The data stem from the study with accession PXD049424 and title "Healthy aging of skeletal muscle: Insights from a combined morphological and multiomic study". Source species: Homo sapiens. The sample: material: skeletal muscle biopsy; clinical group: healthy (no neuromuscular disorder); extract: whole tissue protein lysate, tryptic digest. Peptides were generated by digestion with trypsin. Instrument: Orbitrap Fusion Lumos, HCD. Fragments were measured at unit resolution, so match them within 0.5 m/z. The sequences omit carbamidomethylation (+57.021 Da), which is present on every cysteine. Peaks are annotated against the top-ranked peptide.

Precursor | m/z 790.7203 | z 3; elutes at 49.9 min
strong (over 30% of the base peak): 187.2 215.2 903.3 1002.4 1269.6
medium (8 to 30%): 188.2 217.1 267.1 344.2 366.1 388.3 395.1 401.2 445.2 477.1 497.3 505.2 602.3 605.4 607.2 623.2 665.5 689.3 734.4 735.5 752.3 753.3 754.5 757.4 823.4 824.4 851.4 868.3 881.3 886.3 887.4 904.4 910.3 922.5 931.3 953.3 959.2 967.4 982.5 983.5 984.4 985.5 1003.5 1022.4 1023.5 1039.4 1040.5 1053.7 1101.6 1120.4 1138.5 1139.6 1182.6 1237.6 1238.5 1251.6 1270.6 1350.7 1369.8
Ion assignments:
497.3	y4
753.3	y6
881.3	y7
982.5	y8
1182.6	y10
1269.6	y11
734.4	y13++
215.2	b2
344.2	b3
445.2	b4
602.3	b5
903.3	b8
1002.4	b9
1101.6	b10
1251.6	y11-H2O
1350.7	y12-H2O
886.3	b8-NH3
984.4	b9-H2O
187.2	a2
689.3	a6
757.4	b7-NH3 or y20+++
754.5	y6 iso1
887.4	b8-NH3 iso1
904.4	b8 iso1
983.5	y8 iso1
1003.5	b9 iso1
1270.6	y11 iso1
Sequence: TIETR(cit)DGEVVSEATQQQHEVL, 90%
PTMs: citrullination on R5; Formula: C98H160N28O40; Error: +1.9 ppm; Share of listed intensity explained: 53%; Taxon: Homo sapiens; Order taken from the database: T1-I2, D6-E8, E12-A13, H18-L21